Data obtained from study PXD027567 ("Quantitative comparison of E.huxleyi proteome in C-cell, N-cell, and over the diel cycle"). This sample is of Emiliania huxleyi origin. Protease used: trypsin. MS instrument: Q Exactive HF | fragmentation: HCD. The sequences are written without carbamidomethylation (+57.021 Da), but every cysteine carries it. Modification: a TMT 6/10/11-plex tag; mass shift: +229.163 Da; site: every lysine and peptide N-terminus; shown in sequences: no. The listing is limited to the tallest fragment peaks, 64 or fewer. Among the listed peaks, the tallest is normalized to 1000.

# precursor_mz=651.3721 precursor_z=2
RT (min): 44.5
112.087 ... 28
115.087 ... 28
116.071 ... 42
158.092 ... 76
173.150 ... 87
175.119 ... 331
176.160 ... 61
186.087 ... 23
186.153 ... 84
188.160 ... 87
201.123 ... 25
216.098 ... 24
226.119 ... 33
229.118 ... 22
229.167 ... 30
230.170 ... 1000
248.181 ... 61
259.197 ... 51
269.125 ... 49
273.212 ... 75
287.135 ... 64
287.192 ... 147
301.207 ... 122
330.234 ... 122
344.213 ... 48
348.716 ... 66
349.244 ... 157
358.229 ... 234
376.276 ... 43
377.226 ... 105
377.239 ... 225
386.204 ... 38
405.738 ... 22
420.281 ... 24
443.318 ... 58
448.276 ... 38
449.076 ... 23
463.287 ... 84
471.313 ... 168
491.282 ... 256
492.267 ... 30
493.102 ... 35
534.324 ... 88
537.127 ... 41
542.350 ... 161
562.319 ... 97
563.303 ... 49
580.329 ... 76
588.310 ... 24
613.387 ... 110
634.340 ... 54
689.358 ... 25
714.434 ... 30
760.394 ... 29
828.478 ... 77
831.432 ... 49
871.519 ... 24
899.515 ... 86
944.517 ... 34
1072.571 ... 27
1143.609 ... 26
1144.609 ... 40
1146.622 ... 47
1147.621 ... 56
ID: GALAATGGAVER
Match probability: 0.99
Alternative assignments: none
Modifications: only the fixed ones
Calculated mass: 1300.7302 Da
Error: -0.4 ppm
Share of listed intensity explained: 54%
Bond coverage: 9 of 11
Neutral mass: 1300.730 Da
Peak labels: y1 (175.119), y6 (588.310), y7 (689.358), y8 (760.394), y9 (831.432), y10 (944.517), b1 (287.192), b2 (358.229), b3 (471.313), b4 (542.350), b5 (613.387), b6 (714.434), b8 (828.478), b9 (899.515), y1-NH3 (158.092), y2-NH3 (287.135), y3-NH3 (386.204), a1 (259.197), a2 (330.234), a3 (443.318), a9 (871.519), int(GGA) (186.087), int(TGG) (216.098), immonium R-NH3 (112.087), whole tag (230.170)